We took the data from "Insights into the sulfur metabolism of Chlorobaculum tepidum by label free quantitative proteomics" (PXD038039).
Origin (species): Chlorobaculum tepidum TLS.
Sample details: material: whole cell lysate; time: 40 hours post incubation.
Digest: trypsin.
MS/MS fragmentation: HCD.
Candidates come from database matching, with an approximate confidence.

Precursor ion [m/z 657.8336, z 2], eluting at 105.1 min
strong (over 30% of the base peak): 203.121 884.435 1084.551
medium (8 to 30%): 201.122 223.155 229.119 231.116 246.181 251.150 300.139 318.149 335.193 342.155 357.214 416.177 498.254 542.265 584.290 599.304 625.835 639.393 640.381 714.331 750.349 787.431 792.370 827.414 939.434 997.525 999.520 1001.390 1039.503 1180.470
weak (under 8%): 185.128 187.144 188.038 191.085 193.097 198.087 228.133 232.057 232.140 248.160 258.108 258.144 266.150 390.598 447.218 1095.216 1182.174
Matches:
1) MVSLGIDTYSTK, probability 99%
Modified residues: none | Calculated monoisotopic mass: 1313.6537 Da | Mass error: -0.8 ppm | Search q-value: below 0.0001 | Precursor neutral mass: 1313.653 Da | Order not shown by the fragments: M1-V2, T11-K12
Assigned peaks:
| m/z | ion |
|---|---|
| 248.160 | y2 |
| 335.193 | y3 |
| 498.254 | y4 |
| 599.304 | y5 |
| 714.331 | y6 |
| 827.414 | y7 |
| 884.435 | y8 |
| 997.525 | y9 |
| 1084.551 | y10 |
| 231.116 | b2 |
| 318.149 | b3 |
| 300.139 | b3-H2O |
| 203.121 | a2 |
| 201.122 | internal-SL |
| 229.119 | internal-ID |
| 258.144 | internal-SLG |
| 357.214 | internal-VSLG |